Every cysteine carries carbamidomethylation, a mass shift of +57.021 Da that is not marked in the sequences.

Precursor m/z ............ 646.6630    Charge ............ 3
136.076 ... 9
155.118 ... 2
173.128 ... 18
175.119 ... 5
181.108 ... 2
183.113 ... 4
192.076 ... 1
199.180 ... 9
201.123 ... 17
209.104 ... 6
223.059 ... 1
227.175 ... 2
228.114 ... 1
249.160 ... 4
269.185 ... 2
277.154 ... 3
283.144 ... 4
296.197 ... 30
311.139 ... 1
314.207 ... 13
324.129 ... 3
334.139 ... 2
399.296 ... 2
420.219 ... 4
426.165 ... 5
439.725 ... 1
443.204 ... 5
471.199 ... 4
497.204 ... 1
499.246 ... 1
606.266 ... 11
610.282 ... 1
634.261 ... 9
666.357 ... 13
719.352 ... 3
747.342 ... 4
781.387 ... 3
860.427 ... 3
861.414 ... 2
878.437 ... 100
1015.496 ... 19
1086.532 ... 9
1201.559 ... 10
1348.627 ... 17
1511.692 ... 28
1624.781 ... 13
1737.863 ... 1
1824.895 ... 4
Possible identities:
#1 LSLLYFDAHPDFVSSAR (confidence 0.99)
PTMs: none | Calculated monoisotopic mass: 1936.9683 Da | Matched intensity: 91% | Backbone bonds with an ion: 13 of 16 | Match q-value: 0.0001 | Neutral mass: 1936.967 Da | Residues the ladder does not order: F12-V13, S14-A16
Ion assignments: 175.119 = y1, 420.219 = y4, 666.357 = y6, 781.387 = y7, 878.437 = y8, 439.725 = y8++, 1015.496 = y9, 1086.532 = y10, 1201.559 = y11, 1348.627 = y12, 1511.692 = y13, 1624.781 = y14, 1737.863 = y15, 1824.895 = y16, 201.123 = b2, 314.207 = b3, 860.427 = y8-H2O, 861.414 = y8-NH3, 499.246 = y9-H2O++, 747.342 = y13-H2O++, 183.113 = b2-H2O, 296.197 = b3-H2O, 173.128 = a2, 181.108 = AH-CO internal, 199.180 = LL-CO internal, 209.104 = AH internal, 227.175 = LL internal, 249.160 = LY-CO internal, 277.154 = LY internal, 283.144 = YF-CO internal, 311.139 = YF internal, 324.129 = DAH internal, 334.139 = FDA internal, 426.165 = YFD internal, 471.199 = FDAH internal, 497.204 = YFDA internal, 136.076 = immonium Y

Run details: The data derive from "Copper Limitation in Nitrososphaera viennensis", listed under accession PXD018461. Sample origin: Nitrososphaera viennensis EN76. Biomass filtered, bead-beating lysis, TRIzol protein extraction, methanol/acetone wash, in-solution Lys-C/trypsin digestion, desalting; 0.5 µg peptides on EASY-Spray C18, label-free DDA HCD on Q Exactive Plus. Conditions of this sample: strain: EN76; material: cells; treatment: copper limitation (TETA chelator); time: 13 days; extract: TRIzol protein extract. Digestion was done with trypsin. The instrument used was Q Exactive Plus. Fragment m/z values are singly charged equivalents where a charge could be assigned, and as recorded otherwise.